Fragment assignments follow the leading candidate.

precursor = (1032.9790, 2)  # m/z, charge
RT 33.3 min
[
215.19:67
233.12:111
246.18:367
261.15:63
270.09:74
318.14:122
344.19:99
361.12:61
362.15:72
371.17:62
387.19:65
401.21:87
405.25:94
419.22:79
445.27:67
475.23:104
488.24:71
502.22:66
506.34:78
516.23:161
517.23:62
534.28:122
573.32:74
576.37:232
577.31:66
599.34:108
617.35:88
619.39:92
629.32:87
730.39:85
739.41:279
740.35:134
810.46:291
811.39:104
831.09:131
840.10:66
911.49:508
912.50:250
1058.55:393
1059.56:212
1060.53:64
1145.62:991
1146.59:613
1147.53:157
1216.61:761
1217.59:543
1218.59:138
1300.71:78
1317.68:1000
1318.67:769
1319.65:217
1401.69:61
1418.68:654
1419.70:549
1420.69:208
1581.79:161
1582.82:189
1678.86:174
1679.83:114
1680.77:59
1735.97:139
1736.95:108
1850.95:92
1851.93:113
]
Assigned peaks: y2 = 246.18, y3 = 361.12, y4 = 475.23, y5 = 576.37, y6 = 739.41, y7 = 810.46, y8 = 911.49, y9 = 1058.55, y10 = 1145.62, y10++ = 573.32, y11 = 1216.61, y12 = 1317.68, y13 = 1418.68, y14 = 1581.79, y15 = 1678.86, y15++ = 840.10, y16 = 1735.97, y17 = 1850.95, b2 = 215.19, b4 = 387.19, y3-NH3 = 344.19, y12-NH3 = 1300.71, y13-NH3 = 1401.69, y15-H2O++ = 831.09, b6-H2O = 629.32, b7-H2O = 730.39, a6 = 619.39, y5 13C = 577.31, y6 13C = 740.35, y7 13C = 811.39, y8 13C = 912.50, y9 13C = 1059.56, y10 13C = 1146.59, y11 13C = 1217.59, y12 13C = 1318.67, y13 13C = 1419.70, y14 13C = 1582.82, y15 13C = 1679.83, y16 13C = 1736.95, y17 13C = 1851.93
Possible peptides: {"ITDGPYTTASFTAYTNDAR": "firm, 99%"}
Calculated monoisotopic mass: 2063.9436 Da
Explained intensity: 82%
Bond coverage: 16 of 18
Precursor neutral mass: 2063.943 Da
Residues whose order the peaks leave open: I1-T2, A18-R19

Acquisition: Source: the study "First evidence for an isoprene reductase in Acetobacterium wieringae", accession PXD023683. Protein cleavage by trypsin. MS instrument: Orbitrap Fusion Lumos | fragmentation: HCD. Expect fragment mass errors of up to 0.5 m/z.